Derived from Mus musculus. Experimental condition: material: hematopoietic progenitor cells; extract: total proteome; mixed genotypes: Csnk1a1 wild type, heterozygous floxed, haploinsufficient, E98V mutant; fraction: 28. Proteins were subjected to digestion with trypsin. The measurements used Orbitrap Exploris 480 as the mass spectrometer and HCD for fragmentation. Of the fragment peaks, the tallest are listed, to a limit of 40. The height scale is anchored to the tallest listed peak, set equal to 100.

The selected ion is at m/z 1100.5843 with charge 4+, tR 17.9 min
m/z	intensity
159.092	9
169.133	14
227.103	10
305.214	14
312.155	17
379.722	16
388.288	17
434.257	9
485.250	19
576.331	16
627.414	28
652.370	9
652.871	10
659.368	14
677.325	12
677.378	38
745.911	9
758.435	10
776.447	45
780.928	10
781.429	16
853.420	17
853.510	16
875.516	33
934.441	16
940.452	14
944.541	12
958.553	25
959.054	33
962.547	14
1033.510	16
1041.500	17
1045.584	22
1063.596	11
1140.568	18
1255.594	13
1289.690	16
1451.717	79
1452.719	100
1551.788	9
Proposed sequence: [+304.2071]-EAATVVSTPEPPK[+304.2071]PPPQEQWAVPVDVTSPVGDFYR, fairly high, 90%
Mods: a TMTpro tag on the N-terminus and a TMTpro tag on K13 | Molecular formula: C189[13C]14H310N44[15N]4O60 | Error: +1.1 ppm | Intensity explained: 83% | Backbone bonds with an ion: 16 of 34 | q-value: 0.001 | Precursor neutral mass: 4398.308 Da | Order not shown by the fragments: P9-E10, P11-K13, P14-V22, P23-V24, P29-D32, F33-R35
Peak identities:
- y3, 485.250
- y7, 853.420
- y8, 940.452
- y9, 1041.500
- y10, 1140.568
- y11, 1255.594
- y13, 1451.717
- b1, 434.257
- b3, 576.331
- b4, 677.378
- b5, 776.447
- b6, 875.516
- b7, 962.547
- b8, 1063.596
- b10, 1289.690
- b13²⁺, 958.553
- b4-H2O, 659.368
- b5-H2O, 758.435
- b7-H2O, 944.541
- b8-H2O, 1045.584
- PE internal, 227.103
- PVD internal, 312.155
- PPK[+304.2071] internal, 627.414
- PPPQEQ internal, 677.325
- PEPPK[+304.2071] internal, 853.510
- imm W, 159.092
- cleaved tag, 305.214
- b13²⁺ 13C, 959.054
- y13 13C, 1452.719